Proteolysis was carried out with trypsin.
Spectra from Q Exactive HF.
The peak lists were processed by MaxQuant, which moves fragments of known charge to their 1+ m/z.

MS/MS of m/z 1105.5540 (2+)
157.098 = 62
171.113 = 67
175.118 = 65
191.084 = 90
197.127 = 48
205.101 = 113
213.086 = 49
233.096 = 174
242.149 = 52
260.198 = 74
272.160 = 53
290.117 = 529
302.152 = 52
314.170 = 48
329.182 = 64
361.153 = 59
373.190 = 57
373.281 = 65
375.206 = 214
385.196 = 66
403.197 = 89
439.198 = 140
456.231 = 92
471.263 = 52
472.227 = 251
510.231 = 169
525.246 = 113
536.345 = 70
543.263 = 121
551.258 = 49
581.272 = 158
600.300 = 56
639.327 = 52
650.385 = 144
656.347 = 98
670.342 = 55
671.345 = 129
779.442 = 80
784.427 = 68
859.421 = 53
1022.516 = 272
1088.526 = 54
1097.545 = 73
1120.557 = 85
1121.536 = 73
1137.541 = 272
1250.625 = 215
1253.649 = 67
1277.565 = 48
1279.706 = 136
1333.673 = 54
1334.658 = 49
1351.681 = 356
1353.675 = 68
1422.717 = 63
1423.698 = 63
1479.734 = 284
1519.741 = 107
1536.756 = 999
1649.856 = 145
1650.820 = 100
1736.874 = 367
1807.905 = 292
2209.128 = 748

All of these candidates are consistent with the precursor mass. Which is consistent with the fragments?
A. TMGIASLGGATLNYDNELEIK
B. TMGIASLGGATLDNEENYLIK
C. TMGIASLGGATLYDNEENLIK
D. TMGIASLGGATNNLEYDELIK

Answer: B
Totals of matched b and y ions: 14 for A, 18 for B, 15 for C and 14 for D.

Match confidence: 99%
Identified fragments: 171.113 -> int. GI; 205.101 -> a2; 233.096 -> b2; 242.149 -> int. GIA; 260.198 -> y2; 272.160 -> int. IAS; 290.117 -> b3; 302.152 -> int. MGI; 329.182 -> int. GIAS; 373.190 -> int. MGIA; 373.281 -> y3; 375.206 -> a4; 385.196 -> b4-H2O; 403.197 -> b4; 456.231 -> b5-H2O; 536.345 -> y4; 543.263 -> b6-H2O; 650.385 -> y5; 656.347 -> b7-H2O; 779.442 -> y6; 1022.516 -> y8; 1137.541 -> y9; 1250.625 -> y10; 1333.673 -> y11-H2O; 1334.658 -> y11-NH3; 1351.681 -> y11; 1422.717 -> y12; 1479.734 -> y13; 1519.741 -> y14-NH3; 1536.756 -> y14; 1649.856 -> y15; 1736.874 -> y16; 1807.905 -> y17